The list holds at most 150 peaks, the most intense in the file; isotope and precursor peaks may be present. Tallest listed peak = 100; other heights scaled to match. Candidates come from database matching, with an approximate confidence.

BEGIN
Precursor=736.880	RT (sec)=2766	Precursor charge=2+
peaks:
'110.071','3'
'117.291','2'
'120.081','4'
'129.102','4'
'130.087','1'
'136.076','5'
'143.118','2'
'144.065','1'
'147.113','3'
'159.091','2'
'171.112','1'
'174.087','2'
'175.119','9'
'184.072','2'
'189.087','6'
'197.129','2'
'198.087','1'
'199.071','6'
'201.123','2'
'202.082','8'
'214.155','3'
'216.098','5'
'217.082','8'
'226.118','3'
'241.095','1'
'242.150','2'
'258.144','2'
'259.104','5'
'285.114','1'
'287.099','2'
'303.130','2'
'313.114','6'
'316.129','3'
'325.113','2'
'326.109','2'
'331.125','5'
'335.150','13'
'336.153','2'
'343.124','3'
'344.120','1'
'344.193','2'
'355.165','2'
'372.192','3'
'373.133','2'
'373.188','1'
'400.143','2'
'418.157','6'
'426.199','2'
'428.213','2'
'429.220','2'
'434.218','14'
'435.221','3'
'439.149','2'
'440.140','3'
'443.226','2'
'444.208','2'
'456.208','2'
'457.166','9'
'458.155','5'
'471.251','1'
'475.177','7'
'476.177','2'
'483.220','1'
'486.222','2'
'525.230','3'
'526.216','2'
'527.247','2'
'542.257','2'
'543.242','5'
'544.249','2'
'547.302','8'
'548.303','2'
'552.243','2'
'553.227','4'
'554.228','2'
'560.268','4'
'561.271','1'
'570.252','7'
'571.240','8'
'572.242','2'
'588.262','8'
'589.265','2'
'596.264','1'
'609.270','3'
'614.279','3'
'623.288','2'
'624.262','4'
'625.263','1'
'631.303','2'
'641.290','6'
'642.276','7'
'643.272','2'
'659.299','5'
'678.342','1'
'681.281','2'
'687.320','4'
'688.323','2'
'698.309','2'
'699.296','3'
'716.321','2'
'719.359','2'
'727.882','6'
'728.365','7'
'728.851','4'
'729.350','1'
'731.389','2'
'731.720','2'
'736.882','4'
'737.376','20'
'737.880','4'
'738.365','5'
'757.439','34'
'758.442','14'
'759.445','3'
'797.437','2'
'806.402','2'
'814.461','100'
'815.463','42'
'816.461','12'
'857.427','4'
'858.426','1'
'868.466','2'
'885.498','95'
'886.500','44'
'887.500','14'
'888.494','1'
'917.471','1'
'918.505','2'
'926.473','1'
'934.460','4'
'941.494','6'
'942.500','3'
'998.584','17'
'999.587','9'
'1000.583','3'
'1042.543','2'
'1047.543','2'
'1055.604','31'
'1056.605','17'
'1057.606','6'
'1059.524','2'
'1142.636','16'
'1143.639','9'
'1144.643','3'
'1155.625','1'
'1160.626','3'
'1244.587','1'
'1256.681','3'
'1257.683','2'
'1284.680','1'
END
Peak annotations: 175.119 y1 +R, 335.150 y2 +C(+57.02), 434.218 y3 +V, 547.302 y4 +L, 757.439 y6 +PL, 814.461 y7 +G, 885.498 y8 +A, 998.584 y9 +L, 1055.604 y10 +G, 1142.636 y11 +S, 1256.681 y12 +N, 217.082 b2 +DT, 331.125 b3 +N, 418.157 b4 +S, 475.177 b5 +G, 588.262 b6 +L, 659.299 b7 +A, 716.321 b8 +G, 797.437 y7-NH3, 868.466 y8-NH3, 199.071 b2-H2O, 313.114 b3-H2O, 400.143 b4-H2O, 457.166 b5-H2O, 458.155 b5-NH3, 570.252 b6-H2O, 571.240 b6-NH3, 641.290 b7-H2O, 642.276 b7-NH3, 698.309 b8-H2O, 699.296 b8-NH3, 189.087 a2, 303.130 a3, 560.268 a6, 631.303 a7, 688.323 a8, 727.882 parent-H2O^2, 728.365 parent-NH3^2, 736.882 parent^2, 143.118 int. GL-CO, 171.112 int. GL, 174.087 int. NS-CO, 184.072 int. NS-H2O, 198.087 int. TN-H2O, 202.082 int. NS, 216.098 int. TN, 226.118 int. AGP, 241.095 int. NSG-H2O, 242.150 int. GLA, 258.144 int. SGL, 259.104 int. NSG, 373.188 int. LVC(+57.02), 336.153 y2 isotope, 435.221 y3 isotope, 476.177 b5 isotope, 548.303 y4 isotope, 561.271 a6 isotope, 572.242 b6-NH3 isotope, 589.265 b6 isotope, 758.442 y6 isotope, 759.445 y6 2nd isotope, 815.463 y7 isotope, 816.461 y7 2nd isotope, 886.500 y8 isotope, 887.500 y8 2nd isotope, 999.587 y9 isotope, 1000.583 y9 2nd isotope, 1056.605 y10 isotope, 1057.606 y10 2nd isotope, 1143.639 y11 isotope, 1144.643 y11 2nd isotope, 1257.683 y12 isotope
Peptide call: DTNSGLAGPLLVC(+57.02)R (confidence 0.99)
Modifications: carbamidomethylation on C13; Elemental formula: C61H105N19O21S; Precursor neutral mass: 1471.745 Da; Residues whose order the peaks leave open: D1-T2, P9-L10

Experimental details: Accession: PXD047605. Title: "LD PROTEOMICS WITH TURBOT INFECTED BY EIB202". The sample was taken from Scophthalmus maximus. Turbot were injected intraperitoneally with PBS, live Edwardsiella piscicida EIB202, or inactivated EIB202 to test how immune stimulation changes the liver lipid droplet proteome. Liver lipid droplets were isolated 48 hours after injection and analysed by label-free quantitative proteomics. Sample conditions: material: liver lipid droplets; time: 48 hours post-injection; treatment: PBS injection (control). The protease here was trypsin. Fragmentation was carried out by HCD, with Q Exactive HF as the instrument.